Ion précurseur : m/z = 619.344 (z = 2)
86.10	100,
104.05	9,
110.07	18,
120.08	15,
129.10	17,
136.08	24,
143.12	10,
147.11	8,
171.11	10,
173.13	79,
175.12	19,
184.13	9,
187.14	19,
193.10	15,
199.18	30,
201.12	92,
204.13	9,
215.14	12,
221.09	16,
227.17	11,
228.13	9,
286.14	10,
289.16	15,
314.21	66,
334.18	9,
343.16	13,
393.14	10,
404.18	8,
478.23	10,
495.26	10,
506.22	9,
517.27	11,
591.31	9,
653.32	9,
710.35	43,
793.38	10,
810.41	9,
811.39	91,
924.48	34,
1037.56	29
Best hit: SILITGGTGSFGK 0.99
Mods: none
Formula: C55H92N14O18
Calculated mass: 1236.6714 Da
Explained intensity: 75%
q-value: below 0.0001
From protein: Polysaccharide biosynthesis protein CapD (Pden_0093, A1AY66)
Residues: 6-18
Observed mass: 1236.673 Da
Stretches of unproven order: S1-I2, G7-T8, G9-F11
Peak annotations: L/I immonium at 86.10, b(2) at 201.12, y(9) at 811.39, a(2) at 173.13, b(3) at 314.21, y(8) at 710.35, y(10) at 924.48, internal IL-28 at 199.18, y(11) at 1037.56, internal IT-28 at 187.14, y(1)-18 at 129.10, F immonium at 120.08, internal IT at 215.14, internal IL at 227.17, y(5)-17 at 478.23, y(5) at 495.26, y(9)-18 at 793.38, y(3)-17 at 334.18, y(2) at 204.13, y(7) at 653.32, y(1) at 147.11

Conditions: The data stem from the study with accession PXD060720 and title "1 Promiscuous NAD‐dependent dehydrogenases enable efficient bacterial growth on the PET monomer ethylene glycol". The sample was taken from Paracoccus denitrificans SD1. Sample details: material: cells. Cleaved with trypsin. Mass spectrometer: Orbitrap Exploris 480. Fragmentation method: HCD.